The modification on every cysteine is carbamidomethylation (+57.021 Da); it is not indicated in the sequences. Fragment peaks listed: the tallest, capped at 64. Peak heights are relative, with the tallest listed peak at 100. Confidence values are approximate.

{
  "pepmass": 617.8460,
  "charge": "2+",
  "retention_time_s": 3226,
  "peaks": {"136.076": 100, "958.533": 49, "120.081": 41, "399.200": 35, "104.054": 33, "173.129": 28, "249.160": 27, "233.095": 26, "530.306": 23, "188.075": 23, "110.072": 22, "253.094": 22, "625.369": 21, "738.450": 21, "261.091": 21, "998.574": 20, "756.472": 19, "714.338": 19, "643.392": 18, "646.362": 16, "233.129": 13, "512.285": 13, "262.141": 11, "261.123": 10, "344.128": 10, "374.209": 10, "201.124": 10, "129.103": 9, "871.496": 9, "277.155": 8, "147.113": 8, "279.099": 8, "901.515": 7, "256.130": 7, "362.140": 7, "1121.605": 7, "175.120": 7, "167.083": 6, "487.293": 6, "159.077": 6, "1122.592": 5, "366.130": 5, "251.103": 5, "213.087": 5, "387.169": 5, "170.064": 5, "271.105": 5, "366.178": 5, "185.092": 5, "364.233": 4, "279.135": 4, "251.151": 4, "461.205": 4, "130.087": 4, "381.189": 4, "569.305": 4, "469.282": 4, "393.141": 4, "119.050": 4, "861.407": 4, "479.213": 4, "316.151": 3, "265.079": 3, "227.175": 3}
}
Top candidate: IYSDLIGNIAR [very high]
PTMs: none | Monoisotopic mass: 1233.6717 Da | Mass error: +4.6 ppm | Bonds covered: 7 of 10 | Source protein: Pyrophosphate--fructose 6-phosphate 1-phosphotransferase (pfp, A0AA87TFM1) | Measured neutral mass: 1233.677 Da | Residues the ladder does not order: G7-A10
Ions assigned: 136.08 -> imm(Y) | 175.12 -> y1 | 249.16 -> a2 | 277.16 -> b2 | 316.15 -> int(SDL) | 366.13 -> int(YSD) | 461.21 -> b4-H2O | 479.21 -> b4 | 530.31 -> y5 | 643.39 -> y6 | 756.47 -> y7 | 871.50 -> y8 | 958.53 -> y9 | 1121.61 -> y10
Another precursor seems to contribute: METVYDNPYILIHDK (3+, m/z 617.64): 147.11 -> y1 | 261.09 -> b2 | 262.14 -> y2 | 362.14 -> b3 | 399.20 -> y3 | 512.29 -> y4 | 625.37 -> y5 | 738.45 -> y6 | 901.52 -> y7 | 998.57 -> y8

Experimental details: Recorded for this sample: material: cell pellet. Digestion protease: trypsin. Analysis was carried out on Q Exactive.